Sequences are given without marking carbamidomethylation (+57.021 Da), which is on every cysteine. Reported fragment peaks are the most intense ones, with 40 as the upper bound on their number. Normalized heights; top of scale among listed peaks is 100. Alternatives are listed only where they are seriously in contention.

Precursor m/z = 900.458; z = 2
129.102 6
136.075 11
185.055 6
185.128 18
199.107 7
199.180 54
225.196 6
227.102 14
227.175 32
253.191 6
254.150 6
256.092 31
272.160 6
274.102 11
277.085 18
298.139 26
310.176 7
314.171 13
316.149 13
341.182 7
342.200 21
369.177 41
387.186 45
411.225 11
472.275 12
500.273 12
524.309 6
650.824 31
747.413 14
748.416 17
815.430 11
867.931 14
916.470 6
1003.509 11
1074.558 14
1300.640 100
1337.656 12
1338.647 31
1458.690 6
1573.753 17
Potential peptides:
1. ILDSAPEASTYQTLYK: high, 99%
Mods: none | Monoisotopic mass: 1798.8989 Da | From protein: von Willebrand factor A domain-containing protein 8 (TRIADDRAFT_52086, B3RLQ7) | Protein positions: 303-318 | Measured neutral mass: 1798.901 Da | Residues whose order the peaks leave open: S4-A5, P6-E7, Y11-Q12, T13-L14, Y15-K16
Explained peaks: 310.18 [y2], 524.31 [y4], 815.43 [y6], 916.47 [y7], 1003.51 [y8], 1074.56 [y9], 1300.64 [y11], 650.82 [y11^2], 1458.69 [y13], 1573.75 [y14], 227.18 [b2], 342.20 [b3], 500.27 [b5], 129.10 [y1-18], 411.23 [b4-18], 199.18 [a2], 472.28 [a5], 199.11 [int(PE-28)], 227.10 [int(PE)], 256.09 [int(DSA-18)], 274.10 [int(DSA)], 298.14 [int(APE)], 316.15 [int(LDS)], 369.18 [int(APEA)], 387.19 [int(LDSA)], 136.08 [imm(Y)]

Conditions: Organism of origin: Trichoplax sp. H2. The sample: material: whole animals. Digestion was done with trypsin. Instrument = Q Exactive; fragmentation = HCD.